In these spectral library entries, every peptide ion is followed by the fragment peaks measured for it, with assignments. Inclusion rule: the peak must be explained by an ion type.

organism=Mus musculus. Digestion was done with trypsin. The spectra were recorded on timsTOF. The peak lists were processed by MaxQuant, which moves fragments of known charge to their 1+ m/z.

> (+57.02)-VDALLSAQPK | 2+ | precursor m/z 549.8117
84.045 15 "imm. Q-NH3" | 84.081 30 "imm. K-NH3" | 86.097 65 "imm. L/I" | 88.040 2 "imm. D" | 101.071 27 "imm. Q" | 129.102 100 "a_1" | 130.086 9 "y_1-NH3" | 131.082 7 "internal-SA-CO" |
141.066 2 "internal-SA-H2O" | 147.113 13 "y_1" | 157.133 4 "internal-AL-CO" | 159.076 9 "internal-SA" | 173.129 3 "internal-LS-CO" | 183.113 3 "internal-LS-H2O" | 185.128 3 "internal-AL" | 187.071 2 "internal-DA" |
199.181 1 "internal-LL-CO" | 201.124 6 "internal-LS" | 226.119 5 "internal-QP" | 226.155 3 "y_2-H2O" | 227.175 3 "internal-LL" | 244.129 6 "a_2" | 244.166 15 "y_2" | 272.124 22 "b_2" |
287.135 2 "internal-SAQ" | 343.163 20 "b_3" | 355.197 3 "y_3-NH3" | 372.225 1 "y_3" | 456.246 4 "b_4" | 530.292 8 "y_5" | 643.377 11 "y_6" | 756.460 4 "y_7" |
827.503 8 "y_8" | 942.518 10 "y_9"
ID confidence: 85%

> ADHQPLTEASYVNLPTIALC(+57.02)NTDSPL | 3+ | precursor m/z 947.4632
199.108 3 "internal-PT" | 200.140 3 "internal-NL-CO" | 211.144 3 "y_2-H2O" | 214.119 4 "internal-VN" | 216.098 4 "internal-NT" | 226.119 2 "internal-QP" | 228.135 4 "internal-NL" | 229.155 100 "y_2" |
231.096 3 "internal-TE" | 275.081 5 "internal-C(+57.02)N" | 294.180 5 "internal-PLT-H2O" | 312.190 6 "internal-PLT" | 316.187 10 "y_3" | 324.130 4 "b_3" | 376.130 5 "internal-C(+57.02)NT" | 377.184 4 "internal-YVN" |
383.229 18 "internal-PTIA" | 418.158 3 "internal-NTDS" | 452.189 20 "b_4" | 491.155 4 "internal-C(+57.02)NTD" | 496.314 4 "internal-PTIAL" | 656.341 3 "internal-PTIALC(+57.02)" | 662.325 8 "b_6" | 713.837 3 "b_13²⁺" |
763.379 5 "b_7" | 788.327 3 "y_7-H2O" | 892.415 10 "b_8" | 919.418 3 "y_8" | 963.455 13 "b_9" | 990.451 2 "y_9" | 1032.477 27 "b_10-H2O" | 1050.484 18 "b_10" |
1195.542 22 "b_11-H2O" | 1213.550 15 "b_11" | 1283.628 6 "y_12-H2O" | 1301.640 14 "y_12" | 1312.617 18 "b_12" | 1426.658 16 "b_13" | 1511.755 2 "y_14-NH3" | 1521.720 4 "b_14-H2O" |
1539.746 53 "b_14" | 1720.830 3 "b_16-NH3"
ID confidence: 99%